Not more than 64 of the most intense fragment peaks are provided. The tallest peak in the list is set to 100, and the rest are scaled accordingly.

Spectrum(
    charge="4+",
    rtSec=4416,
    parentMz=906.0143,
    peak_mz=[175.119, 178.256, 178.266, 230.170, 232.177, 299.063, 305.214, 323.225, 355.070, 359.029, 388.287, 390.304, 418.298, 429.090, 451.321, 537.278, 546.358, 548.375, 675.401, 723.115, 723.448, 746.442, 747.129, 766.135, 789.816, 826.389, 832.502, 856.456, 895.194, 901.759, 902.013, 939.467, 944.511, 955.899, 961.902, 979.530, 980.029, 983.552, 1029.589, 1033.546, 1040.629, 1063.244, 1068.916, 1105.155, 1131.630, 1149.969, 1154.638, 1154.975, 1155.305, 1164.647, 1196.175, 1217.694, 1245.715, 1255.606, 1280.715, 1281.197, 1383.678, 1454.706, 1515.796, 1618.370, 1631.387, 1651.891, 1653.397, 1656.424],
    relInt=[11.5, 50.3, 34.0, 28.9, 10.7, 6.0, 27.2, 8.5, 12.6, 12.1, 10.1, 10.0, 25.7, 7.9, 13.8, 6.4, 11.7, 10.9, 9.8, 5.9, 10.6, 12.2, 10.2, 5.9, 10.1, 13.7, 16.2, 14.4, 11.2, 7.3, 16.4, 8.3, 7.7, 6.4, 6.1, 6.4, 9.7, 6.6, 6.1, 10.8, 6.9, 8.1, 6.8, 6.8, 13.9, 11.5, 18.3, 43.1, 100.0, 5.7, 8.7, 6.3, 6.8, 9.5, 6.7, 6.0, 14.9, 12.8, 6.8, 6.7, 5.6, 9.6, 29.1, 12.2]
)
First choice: [TMTpro]-IQEAGTEVVK[TMTpro]AK[TMTpro]AGAGSATLSMAYAGAR, 0.90
Chemical formula: C139[13C]21H269N37[15N]6O48S
Calculated monoisotopic mass: 3620.0178 Da
Mass error: +2.9 ppm
Bonds covered: 13 of 27
Protein match: Malate dehydrogenase, mitochondrial (Mdh2, P08249)
Residues: 230-257
Organism: Mus musculus
Residues the ladder does not order: G5-E7, V8-K10, A11-K12, G14-A15, G16-T19, S21-A23, Y24-A27
Fragment annotation: 175.119 y1, 305.214 cleaved tag, 390.304 a1, 418.298 b1, 537.278 y5, 546.358 b2, 675.401 b3, 723.115 b12^3, 723.448 b12^3+i, 746.442 b4, 826.389 y8, 832.502 b10^2, 901.759 p-NH3^4, 902.013 p-NH3^4+i, 939.467 y9, 979.530 y18^2, 980.029 y18^2+i, 1033.546 b7, 1255.606 y13, 1383.678 y15, 1454.706 y16

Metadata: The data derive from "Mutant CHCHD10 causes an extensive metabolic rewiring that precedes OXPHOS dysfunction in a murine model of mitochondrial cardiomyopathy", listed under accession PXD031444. Organism of origin: Mus musculus. Conditions of this sample: material: heart. Proteins were subjected to digestion with trypsin. Spectra were acquired by HCD fragmentation; the instrument was Orbitrap Fusion Lumos.